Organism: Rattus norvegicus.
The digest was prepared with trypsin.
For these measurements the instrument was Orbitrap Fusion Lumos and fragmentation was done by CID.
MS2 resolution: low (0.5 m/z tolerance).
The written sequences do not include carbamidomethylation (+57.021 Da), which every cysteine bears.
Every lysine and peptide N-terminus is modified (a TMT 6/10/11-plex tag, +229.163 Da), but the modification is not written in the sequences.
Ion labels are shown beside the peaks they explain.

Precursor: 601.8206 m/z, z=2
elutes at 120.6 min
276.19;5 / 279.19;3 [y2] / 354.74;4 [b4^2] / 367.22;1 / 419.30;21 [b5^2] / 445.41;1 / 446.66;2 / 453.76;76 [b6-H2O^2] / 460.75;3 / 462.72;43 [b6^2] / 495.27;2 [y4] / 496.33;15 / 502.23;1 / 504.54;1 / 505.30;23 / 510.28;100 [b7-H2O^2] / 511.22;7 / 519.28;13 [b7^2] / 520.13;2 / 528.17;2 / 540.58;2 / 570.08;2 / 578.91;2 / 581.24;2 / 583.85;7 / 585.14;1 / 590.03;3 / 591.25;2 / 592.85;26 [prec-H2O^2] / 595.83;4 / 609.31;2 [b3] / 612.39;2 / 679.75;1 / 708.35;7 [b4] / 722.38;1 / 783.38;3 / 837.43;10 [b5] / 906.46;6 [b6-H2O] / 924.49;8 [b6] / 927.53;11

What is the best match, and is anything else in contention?
#1 HNQVESIF 99%

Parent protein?
Acetyl-CoA carboxylase 1 (Acaca, P11497), residues 1096 to 1103; number of other genes with the same peptide: 2.